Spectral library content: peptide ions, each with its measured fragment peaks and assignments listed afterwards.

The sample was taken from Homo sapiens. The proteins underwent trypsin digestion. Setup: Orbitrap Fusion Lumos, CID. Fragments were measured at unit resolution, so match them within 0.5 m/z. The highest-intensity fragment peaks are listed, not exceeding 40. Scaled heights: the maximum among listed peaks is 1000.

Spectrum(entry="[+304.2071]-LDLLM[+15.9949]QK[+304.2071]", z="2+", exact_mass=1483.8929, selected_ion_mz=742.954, ms2=[
    (404.3, 17),
    (418.3, 30, "b1"),
    (451.3, 45, "y1"),
    (533.3, 75, "b2"),
    (553.3, 13),
    (579.4, 19, "y2"),
    (580.3, 14),
    (646.4, 24, "b3"),
    (647.5, 13, "b3 13C"),
    (662.5, 18),
    (702.1, 18),
    (710.4, 23),
    (711.0, 1000),
    (712.3, 18),
    (724.8, 18),
    (725.4, 22),
    (726.4, 31, "y3"),
    (734.0, 89, "prec-H2O(2+)"),
    (735.1, 13),
    (759.4, 37, "b4"),
    (839.5, 20, "y4"),
    (888.6, 31, "b5-H2O"),
    (905.5, 16),
    (906.5, 21, "b5"),
    (932.6, 18),
    (952.6, 55, "y5"),
    (1034.6, 30, "b6"),
    (1052.6, 17),
    (1067.6, 31, "y6"),
    (1081.6, 24),
    (1255.7, 17),
    (1260.7, 16),
    (1265.8, 19),
    (1323.8, 27),
    (1324.7, 68),
    (1325.7, 27),
    (1326.7, 30),
    (1328.7, 27),
    (1329.7, 76),
    (1330.7, 55)
])
Confidence: almost certain, 99%

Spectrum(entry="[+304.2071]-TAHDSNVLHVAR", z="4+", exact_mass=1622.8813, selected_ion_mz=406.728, ms2=[
    (241.8, 275, "y4(2+)"),
    (246.2, 122, "y2"),
    (293.8, 70),
    (307.7, 260, "b3(2+)"),
    (345.2, 437, "y3"),
    (346.2, 60),
    (362.1, 45),
    (365.2, 180, "b4(2+)"),
    (383.4, 263, "y10(3+)"),
    (388.5, 45),
    (389.2, 100),
    (394.7, 41),
    (397.7, 175),
    (398.5, 42),
    (400.7, 74),
    (402.2, 429, "prec-H2O(4+)"),
    (418.0, 60),
    (427.3, 290, "b9(3+)"),
    (448.3, 182, "y8(2+)"),
    (451.2, 58),
    (456.7, 63),
    (460.3, 48),
    (465.8, 412, "b6(2+)"),
    (477.3, 324, "b2"),
    (482.3, 644, "y4"),
    (483.2, 145, "y4 13C"),
    (488.4, 45),
    (489.7, 60),
    (490.4, 68),
    (501.2, 160),
    (501.9, 42),
    (505.9, 526, "y9(2+)"),
    (506.8, 45),
    (515.4, 1000, "b7(2+)"),
    (557.7, 44),
    (571.9, 304, "b8(2+)"),
    (574.5, 58, "y10(2+)"),
    (595.3, 80, "y5"),
    (644.3, 46),
    (657.4, 41)
])
Confidence: almost certain, 99%

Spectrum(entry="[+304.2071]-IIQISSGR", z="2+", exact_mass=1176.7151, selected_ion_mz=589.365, ms2=[
    (230.2, 47),
    (302.0, 43, "y3-NH3"),
    (389.3, 43, "y4-NH3"),
    (390.3, 124, "a1"),
    (406.2, 50, "y4"),
    (418.3, 341, "b1"),
    (420.3, 63),
    (519.4, 42, "y5"),
    (531.4, 173, "b2"),
    (532.3, 40, "b2 13C"),
    (561.4, 49),
    (568.4, 48),
    (571.4, 60),
    (574.3, 68),
    (580.5, 365, "prec-H2O(2+)"),
    (631.3, 55, "a3"),
    (647.3, 85, "y6"),
    (659.4, 197, "b3"),
    (660.5, 42, "b3 13C"),
    (759.4, 103),
    (760.4, 483, "y7"),
    (761.4, 77, "y7 13C"),
    (772.5, 223, "b4"),
    (859.5, 83, "b5"),
    (873.5, 52),
    (946.6, 120, "b6"),
    (948.5, 116),
    (1003.6, 105, "b7"),
    (1016.7, 117),
    (1017.6, 1000),
    (1018.6, 375),
    (1019.6, 183),
    (1020.6, 102),
    (1021.6, 802),
    (1022.6, 478),
    (1023.6, 974),
    (1024.6, 245),
    (1046.6, 51),
    (1049.5, 73),
    (1051.6, 61)
])
Confidence: almost certain, 99%

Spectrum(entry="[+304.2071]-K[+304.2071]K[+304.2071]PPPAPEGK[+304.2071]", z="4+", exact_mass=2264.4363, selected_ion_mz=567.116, ms2=[
    (367.8, 333, "y4(2+)"),
    (390.7, 127),
    (404.3, 113),
    (418.7, 292),
    (419.3, 59),
    (446.0, 69),
    (451.4, 69, "y1"),
    (478.4, 117),
    (502.2, 86),
    (508.4, 258, "y2"),
    (509.4, 60, "y2 13C"),
    (511.5, 1000, "b6(3+)"),
    (512.2, 69),
    (538.4, 87),
    (546.4, 122),
    (549.0, 229, "y8(2+)"),
    (549.9, 126),
    (561.3, 102),
    (581.8, 77),
    (585.5, 420, "b2(2+)"),
    (586.7, 157),
    (609.4, 82),
    (637.3, 83, "y3"),
    (649.0, 149),
    (679.3, 72),
    (702.5, 476),
    (703.8, 343),
    (704.6, 563),
    (734.4, 462, "y4"),
    (735.5, 202, "y4 13C"),
    (736.4, 74),
    (752.8, 58),
    (766.7, 493, "b6(2+)"),
    (770.6, 752),
    (771.6, 291),
    (772.7, 604),
    (773.6, 665),
    (864.5, 227),
    (865.5, 60),
    (978.8, 65)
])
Confidence: almost certain, 98%

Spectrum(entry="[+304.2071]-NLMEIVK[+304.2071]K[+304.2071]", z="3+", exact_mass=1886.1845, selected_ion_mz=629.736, ms2=[
    (230.2, 29),
    (419.3, 48, "b1"),
    (442.4, 107, "y2(2+)"),
    (451.3, 164, "y1"),
    (452.3, 28, "y1 13C"),
    (492.0, 56, "y3(2+)"),
    (532.4, 46, "b2"),
    (548.5, 99, "y4(2+)"),
    (564.5, 23),
    (565.4, 24),
    (605.1, 28),
    (613.0, 46, "y5(2+)"),
    (615.2, 43),
    (618.1, 22),
    (620.9, 32),
    (623.9, 90, "prec-H2O(3+)"),
    (661.5, 33),
    (662.2, 31),
    (663.3, 44, "b3"),
    (678.5, 62, "y6(2+)"),
    (718.9, 203, "b7(2+)"),
    (734.9, 49, "y7(2+)"),
    (792.4, 97, "b4"),
    (793.3, 22, "b4 13C"),
    (828.3, 81),
    (829.6, 126),
    (855.1, 77),
    (857.7, 50),
    (863.8, 799),
    (864.7, 566),
    (865.8, 229),
    (866.7, 1000),
    (867.5, 206),
    (878.7, 50),
    (880.7, 35),
    (881.4, 24),
    (883.6, 39, "y2"),
    (905.5, 62, "b5"),
    (906.5, 22, "b5 13C"),
    (1004.5, 36, "b6")
])
Confidence: almost certain, 99%